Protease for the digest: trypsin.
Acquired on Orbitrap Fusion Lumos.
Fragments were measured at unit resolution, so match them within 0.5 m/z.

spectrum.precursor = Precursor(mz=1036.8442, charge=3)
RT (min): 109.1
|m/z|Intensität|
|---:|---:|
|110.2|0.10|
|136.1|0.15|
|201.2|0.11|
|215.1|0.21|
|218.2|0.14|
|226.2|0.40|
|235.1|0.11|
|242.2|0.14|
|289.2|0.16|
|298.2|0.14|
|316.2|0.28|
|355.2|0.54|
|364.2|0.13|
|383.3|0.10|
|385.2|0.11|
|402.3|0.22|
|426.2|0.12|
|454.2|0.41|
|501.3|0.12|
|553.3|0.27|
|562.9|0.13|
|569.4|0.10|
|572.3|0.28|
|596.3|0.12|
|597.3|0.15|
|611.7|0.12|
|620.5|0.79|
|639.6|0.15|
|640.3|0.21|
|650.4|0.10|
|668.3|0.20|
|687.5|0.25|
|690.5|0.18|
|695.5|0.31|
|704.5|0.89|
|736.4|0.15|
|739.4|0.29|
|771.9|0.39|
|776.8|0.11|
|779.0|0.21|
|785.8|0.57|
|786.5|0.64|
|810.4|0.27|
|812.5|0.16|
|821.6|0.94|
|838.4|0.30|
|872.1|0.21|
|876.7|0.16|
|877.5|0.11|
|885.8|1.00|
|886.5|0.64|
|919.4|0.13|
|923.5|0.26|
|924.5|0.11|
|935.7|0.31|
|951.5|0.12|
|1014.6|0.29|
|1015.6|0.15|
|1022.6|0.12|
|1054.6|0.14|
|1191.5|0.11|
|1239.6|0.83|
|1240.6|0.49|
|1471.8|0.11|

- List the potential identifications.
  VDTIEDHIMHSEYAEVPQEVVDAVLAAK
P(correct): 99%
Competing matches: -

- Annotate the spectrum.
  b15^2 885.8, b14^2 821.6, b12^2 704.5, y12 1239.6, y12^2 620.5, y8 786.5, b13^2 785.8, y12 isotope 1240.6, b16^2 935.7, y10 1014.6, b3 316.2, y6 572.3, b7 810.4, b8 923.5, y7 687.5, y4 402.3, b2 215.1, y3 289.2, b14-H2O^2 812.5, y10 isotope 1015.6, immonium Y 136.1, y2 218.2, b3-H2O 298.2, b9 1054.6, b10^2 596.3, y5 501.3, b10 1191.5, y4-NH3 385.2, b8 isotope 924.5, immonium H 110.2